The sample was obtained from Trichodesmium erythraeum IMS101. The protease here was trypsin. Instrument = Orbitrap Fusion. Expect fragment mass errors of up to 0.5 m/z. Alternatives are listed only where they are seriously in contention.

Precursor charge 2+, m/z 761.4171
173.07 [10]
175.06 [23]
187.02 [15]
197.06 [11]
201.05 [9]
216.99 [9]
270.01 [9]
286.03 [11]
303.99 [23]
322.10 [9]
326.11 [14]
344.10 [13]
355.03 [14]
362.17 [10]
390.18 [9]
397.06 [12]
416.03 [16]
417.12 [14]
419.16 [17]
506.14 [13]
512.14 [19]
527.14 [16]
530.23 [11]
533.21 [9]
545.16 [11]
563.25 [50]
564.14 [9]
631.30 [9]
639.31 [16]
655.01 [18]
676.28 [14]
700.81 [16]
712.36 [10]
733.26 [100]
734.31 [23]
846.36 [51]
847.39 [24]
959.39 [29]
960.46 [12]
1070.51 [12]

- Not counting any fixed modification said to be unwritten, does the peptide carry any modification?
  No modification to report.

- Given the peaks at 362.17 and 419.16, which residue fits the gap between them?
  The gap comes to 56.99. The residue that fits is glycine (G), residue mass 57.02.

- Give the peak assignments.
  362.17 = y4, 419.16 = y5, 506.14 = y6, 733.26 = y9, 846.36 = y10, 322.10 = b3, 344.10 = y4-H2O, 1070.51 = y12-NH3, 216.99 = b2-H2O, 303.99 = b3-H2O, 545.16 = b5-H2O or y7-H2O, 563.25 = y7 or b5, 676.28 = b6 or y8, 959.39 = y11 or b9, 734.31 = y9+i, 847.39 = y10+i

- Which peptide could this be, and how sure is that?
  FSSLQLIGLGSGGGTK
Estimated confidence: very high

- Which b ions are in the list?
  b3.

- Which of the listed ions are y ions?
  y4, y5, y6, y9 and y10.